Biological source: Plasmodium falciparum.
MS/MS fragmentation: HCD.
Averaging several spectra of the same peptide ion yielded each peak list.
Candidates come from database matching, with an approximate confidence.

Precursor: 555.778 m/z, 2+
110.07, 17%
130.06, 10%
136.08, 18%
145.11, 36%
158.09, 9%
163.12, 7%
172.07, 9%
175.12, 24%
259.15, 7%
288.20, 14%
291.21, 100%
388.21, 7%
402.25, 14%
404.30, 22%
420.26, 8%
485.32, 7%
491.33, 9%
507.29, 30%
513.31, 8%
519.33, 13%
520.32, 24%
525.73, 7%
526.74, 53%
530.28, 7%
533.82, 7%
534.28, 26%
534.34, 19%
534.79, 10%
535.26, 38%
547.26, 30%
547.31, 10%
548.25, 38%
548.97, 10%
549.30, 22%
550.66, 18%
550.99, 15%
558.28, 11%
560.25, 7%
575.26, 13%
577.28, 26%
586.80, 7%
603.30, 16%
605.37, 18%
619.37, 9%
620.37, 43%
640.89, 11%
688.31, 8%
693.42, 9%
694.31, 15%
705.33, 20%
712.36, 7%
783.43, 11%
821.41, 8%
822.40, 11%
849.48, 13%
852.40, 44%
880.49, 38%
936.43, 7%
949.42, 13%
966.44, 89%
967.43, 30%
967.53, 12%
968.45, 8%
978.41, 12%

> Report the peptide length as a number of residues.
A total of 7 residues.

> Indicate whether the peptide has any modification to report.
Yes, modified as follows: an iTRAQ 4-plex tag on the N-terminus and carbamidomethylation on C4.

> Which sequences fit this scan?
- (+144.10)-NFQC(+57.02)IER (0.99)

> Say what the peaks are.
  145.11 intact tag
  158.09 y1-17
  175.12 y1
  259.15 b1
  388.21 b2-18
  534.28 b3
  547.26 p-17^2
  560.25 y4-17
  577.28 y4
  688.31 y5-17
  694.31 b4
  705.33 y5
  852.40 y6
  936.43 b6

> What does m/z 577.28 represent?
m/z 577.28, ion y4, the last 4 residues (CIER), charge 1+.

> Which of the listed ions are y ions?
y1, y4, y5 and y6.

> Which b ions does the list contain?
b1, b3, b4 and b6.